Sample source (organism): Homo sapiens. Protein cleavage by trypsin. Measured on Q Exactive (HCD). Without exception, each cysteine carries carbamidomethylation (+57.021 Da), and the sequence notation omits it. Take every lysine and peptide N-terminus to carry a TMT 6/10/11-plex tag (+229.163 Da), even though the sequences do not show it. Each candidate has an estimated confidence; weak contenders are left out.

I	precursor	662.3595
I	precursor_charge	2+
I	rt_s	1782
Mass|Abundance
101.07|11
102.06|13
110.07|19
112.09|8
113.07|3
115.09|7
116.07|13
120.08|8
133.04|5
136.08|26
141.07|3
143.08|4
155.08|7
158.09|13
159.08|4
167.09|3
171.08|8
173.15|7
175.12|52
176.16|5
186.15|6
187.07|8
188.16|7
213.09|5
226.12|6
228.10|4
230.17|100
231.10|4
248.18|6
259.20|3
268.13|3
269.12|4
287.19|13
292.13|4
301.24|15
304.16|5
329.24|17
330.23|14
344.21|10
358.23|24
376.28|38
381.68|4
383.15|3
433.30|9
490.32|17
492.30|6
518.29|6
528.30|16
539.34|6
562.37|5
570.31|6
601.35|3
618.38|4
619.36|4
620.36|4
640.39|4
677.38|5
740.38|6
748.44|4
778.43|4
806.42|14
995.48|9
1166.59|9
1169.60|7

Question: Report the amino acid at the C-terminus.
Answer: That is arginine (R).

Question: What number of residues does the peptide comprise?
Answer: Number of residues: 9.

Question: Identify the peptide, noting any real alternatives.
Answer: VYQGEITER [very high]

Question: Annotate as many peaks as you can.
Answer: 230.17 [whole tag] | 175.12 [y1] | 136.08 [immonium Y] | 329.24 [b1] | 301.24 [a1] | 806.42 [b5] | 102.06 [immonium E] | 158.09 [y1-NH3] | 101.07 [immonium Q] | 995.48 [y8] | 112.09 [immonium R-NH3] | 492.30 [b2] | 518.29 [y4] | 677.38 [b4] | 304.16 [y2] | 620.36 [b3] | 778.43 [a5]